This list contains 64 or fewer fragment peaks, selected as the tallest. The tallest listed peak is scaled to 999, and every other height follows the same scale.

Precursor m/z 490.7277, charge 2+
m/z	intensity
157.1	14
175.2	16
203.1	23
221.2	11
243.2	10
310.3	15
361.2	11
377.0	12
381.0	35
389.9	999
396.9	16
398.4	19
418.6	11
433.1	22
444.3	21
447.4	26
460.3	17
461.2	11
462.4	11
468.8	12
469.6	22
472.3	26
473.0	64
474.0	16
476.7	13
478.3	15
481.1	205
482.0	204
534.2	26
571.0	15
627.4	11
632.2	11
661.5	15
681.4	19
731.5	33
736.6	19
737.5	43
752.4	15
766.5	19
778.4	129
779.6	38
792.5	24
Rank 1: SDPFSHYK (confidence 98%)
Calculated mass: 979.4399 Da
Precursor mass error: +0.9 ppm
Intensity explained: 53%
Bonds covered: 1 of 7
Precursor neutral mass: 979.441 Da
Order not shown by the fragments: S1-D2, P3-K8
Fragment ions: 203.1 b2, 381.0 y6-H2O++, 389.9 y6++, 778.4 y6, 779.6 y6 isotope

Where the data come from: Species in the dataset: Bathymodiolus thermophilus and Bathymodiolus azoricus. Sample conditions: material: gill tissue. The protease here was trypsin. Fragments were measured at unit resolution, so match them within 0.5 m/z.